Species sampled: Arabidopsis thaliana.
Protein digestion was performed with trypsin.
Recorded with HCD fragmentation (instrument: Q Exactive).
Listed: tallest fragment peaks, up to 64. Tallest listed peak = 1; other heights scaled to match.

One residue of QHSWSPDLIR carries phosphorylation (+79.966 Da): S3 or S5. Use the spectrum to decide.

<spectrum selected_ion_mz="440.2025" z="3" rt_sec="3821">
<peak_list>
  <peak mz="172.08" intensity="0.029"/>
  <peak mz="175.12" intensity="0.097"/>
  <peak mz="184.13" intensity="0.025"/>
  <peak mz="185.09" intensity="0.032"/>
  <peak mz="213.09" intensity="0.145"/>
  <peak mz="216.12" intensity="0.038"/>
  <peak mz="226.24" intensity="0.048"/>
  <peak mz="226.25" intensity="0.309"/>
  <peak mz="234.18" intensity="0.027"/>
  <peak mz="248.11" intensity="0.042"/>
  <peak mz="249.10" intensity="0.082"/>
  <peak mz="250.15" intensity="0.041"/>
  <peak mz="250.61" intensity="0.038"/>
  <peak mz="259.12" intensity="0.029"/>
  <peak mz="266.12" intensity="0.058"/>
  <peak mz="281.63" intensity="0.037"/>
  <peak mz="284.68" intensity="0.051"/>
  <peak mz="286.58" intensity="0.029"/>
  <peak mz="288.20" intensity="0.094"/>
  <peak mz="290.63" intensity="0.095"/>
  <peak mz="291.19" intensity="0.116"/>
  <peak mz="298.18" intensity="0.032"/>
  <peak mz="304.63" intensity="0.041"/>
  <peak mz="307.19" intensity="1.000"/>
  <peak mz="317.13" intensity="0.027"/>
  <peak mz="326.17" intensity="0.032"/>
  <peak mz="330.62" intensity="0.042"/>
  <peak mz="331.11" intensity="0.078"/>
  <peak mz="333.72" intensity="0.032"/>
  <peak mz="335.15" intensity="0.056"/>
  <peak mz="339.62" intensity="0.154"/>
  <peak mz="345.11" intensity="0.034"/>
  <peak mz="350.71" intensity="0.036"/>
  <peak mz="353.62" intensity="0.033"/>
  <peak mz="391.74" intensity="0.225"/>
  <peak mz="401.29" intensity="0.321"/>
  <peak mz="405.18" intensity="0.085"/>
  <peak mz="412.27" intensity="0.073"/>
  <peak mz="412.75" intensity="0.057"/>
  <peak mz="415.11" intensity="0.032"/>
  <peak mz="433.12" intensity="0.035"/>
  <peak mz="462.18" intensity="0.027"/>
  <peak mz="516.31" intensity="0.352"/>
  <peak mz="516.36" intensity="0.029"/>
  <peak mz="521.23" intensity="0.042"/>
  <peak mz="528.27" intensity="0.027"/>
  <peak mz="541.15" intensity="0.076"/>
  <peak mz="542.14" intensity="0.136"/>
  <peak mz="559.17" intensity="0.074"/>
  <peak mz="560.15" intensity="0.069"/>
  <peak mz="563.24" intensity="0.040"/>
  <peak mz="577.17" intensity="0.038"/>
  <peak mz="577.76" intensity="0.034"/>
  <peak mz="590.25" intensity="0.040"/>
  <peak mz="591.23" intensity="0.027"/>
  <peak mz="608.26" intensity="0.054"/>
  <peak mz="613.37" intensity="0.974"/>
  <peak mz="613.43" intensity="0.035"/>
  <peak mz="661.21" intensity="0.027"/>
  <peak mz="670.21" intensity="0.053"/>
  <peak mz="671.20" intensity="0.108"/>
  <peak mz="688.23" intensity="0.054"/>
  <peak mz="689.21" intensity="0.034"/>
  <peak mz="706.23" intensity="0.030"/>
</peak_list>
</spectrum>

S3 fits y(6)²⁺ at 350.71 and b(3) at 433.12; the alternative, S5, fails to. The modification is placed on S3, which gives QHS[+79.9663]WSPDLIR.

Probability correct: 0.99
Ions assigned:
m/z 175.12: y(1)
m/z 185.09: SP internal
m/z 213.09: PD internal
m/z 248.11: b(2)-H2O
m/z 249.10: b(2)-NH3
m/z 266.12: b(2)
m/z 288.20: y(2)
m/z 298.18: y(5)-H2O²⁺
m/z 304.63: b(5)-H3PO4²⁺
m/z 307.19: y(5)²⁺
m/z 326.17: PDL internal
m/z 335.15: b(3)-H3PO4
m/z 345.11: b(5)-NH3²⁺
m/z 350.71: y(6)²⁺
m/z 353.62: b(5)²⁺
m/z 401.29: y(3)
m/z 415.11: b(3)-H2O
m/z 433.12: b(3)
m/z 516.31: y(4)
m/z 521.23: b(4)-H3PO4
m/z 608.26: b(5)-H3PO4
m/z 613.37: y(5)
m/z 688.23: b(5)-H2O
m/z 689.21: b(5)-NH3
m/z 706.23: b(5)